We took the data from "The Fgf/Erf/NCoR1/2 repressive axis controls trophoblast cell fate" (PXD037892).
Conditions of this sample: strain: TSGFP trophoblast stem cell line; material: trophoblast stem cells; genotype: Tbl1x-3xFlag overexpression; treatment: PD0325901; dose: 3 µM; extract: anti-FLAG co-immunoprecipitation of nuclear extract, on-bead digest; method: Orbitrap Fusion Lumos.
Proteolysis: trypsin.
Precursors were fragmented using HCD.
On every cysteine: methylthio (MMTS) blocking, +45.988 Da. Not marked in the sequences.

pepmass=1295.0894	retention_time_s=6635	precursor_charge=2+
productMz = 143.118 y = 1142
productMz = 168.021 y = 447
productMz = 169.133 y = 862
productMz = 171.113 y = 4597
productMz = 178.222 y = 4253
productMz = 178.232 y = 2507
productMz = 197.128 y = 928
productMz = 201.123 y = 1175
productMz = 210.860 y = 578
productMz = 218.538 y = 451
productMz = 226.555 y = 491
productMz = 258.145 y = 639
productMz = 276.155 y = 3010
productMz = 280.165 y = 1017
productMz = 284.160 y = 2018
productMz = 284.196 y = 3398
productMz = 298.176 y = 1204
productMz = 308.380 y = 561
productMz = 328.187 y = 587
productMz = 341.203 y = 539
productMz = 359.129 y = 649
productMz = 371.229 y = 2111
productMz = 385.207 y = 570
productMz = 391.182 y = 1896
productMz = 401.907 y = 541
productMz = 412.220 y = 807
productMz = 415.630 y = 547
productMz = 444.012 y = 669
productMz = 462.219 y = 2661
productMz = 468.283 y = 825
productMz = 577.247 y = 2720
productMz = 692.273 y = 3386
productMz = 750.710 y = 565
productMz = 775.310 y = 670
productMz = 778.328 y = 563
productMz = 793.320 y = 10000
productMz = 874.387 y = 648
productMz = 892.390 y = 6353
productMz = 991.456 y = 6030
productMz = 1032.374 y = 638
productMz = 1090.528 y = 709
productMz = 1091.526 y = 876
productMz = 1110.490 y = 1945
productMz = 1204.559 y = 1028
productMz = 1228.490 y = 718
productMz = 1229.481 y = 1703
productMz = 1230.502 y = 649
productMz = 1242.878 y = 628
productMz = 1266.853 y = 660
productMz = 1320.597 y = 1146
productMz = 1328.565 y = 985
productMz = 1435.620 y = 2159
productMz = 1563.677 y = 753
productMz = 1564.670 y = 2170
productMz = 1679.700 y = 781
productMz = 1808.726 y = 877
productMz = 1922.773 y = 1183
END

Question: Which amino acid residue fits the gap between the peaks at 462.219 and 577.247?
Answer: Subtraction gives 115.028, which matches the residue mass of aspartate (D) (115.027).

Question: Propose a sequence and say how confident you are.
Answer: AVLSPVTNEDEDDNVVVTDDADEK
Confidence: 0.99
Runners-up: none

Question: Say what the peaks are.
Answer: y2 = 276.155, y3 = 391.182, y4 = 462.219, y5 = 577.247, y6 = 692.273, y7 = 793.320, y8 = 892.390, y9 = 991.456, y10 = 1090.528, y11 = 1204.559, y14 = 1563.677, b2 = 171.113, b3 = 284.196, b4 = 371.229, b5 = 468.283, y2-H2O = 258.145, y7-H2O = 775.310, a2 = 143.118, internal PV-CO = 169.133, internal PV = 197.128, internal LS = 201.123, internal LSP-H2O = 280.165, internal SPV = 284.160, internal LSP = 298.176, internal SPVT = 385.207, internal PVTN = 412.220, y10 iso1 = 1091.526

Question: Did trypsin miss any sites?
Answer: No site was missed.